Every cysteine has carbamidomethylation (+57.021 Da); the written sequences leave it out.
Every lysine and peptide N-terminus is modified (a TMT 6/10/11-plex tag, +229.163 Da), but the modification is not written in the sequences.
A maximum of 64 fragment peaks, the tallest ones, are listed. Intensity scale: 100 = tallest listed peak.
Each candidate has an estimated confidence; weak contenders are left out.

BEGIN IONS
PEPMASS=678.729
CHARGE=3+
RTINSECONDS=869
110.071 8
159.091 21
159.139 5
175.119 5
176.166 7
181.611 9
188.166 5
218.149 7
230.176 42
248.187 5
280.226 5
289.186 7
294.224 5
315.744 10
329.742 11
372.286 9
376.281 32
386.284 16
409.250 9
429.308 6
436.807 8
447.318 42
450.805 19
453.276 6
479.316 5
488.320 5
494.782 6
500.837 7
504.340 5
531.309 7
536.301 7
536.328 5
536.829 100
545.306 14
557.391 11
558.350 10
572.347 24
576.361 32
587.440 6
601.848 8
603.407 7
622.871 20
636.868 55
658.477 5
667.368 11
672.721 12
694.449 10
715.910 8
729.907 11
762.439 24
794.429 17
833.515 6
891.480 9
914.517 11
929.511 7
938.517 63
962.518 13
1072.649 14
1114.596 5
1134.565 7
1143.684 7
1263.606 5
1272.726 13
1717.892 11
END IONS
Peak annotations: y1 +K at 376.281 | y2 +A at 447.318 | y3 +E at 576.361 | y4 +W at 762.439 | y5 +E at 891.480 | y6 +A at 962.518 | y8 +GD at 1134.565 | y9 +E at 1263.606 | b1 +K at 587.440 | b1++ at 294.224 | b2 +A at 658.477 | b2++ at 329.742 | b3++ +L at 386.284 | b4++ +E at 450.805 | b5++ +G at 479.316 | b6 +D at 1072.649 | b6++ at 536.829 | b7 +A at 1143.684 | b7++ at 572.347 | b8 +E at 1272.726 | b8++ at 636.868 | b9++ +W at 729.907 | b10++ +E at 794.429 | y2-H2O at 429.308 | y3-H2O at 558.350 | p-H2O+++ at 672.721 | W immonium at 159.091
Peptide call: KALEGDAEWEAK
Chance of being right: 0.99
PTMs: only the fixed ones
Explained intensity: 58%
Cleavages seen: 11 of 11

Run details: The biological material was derived from Escherichia coli. Digestion of the proteins employed trypsin. Fragmentation by HCD; spectra measured on Orbitrap Fusion.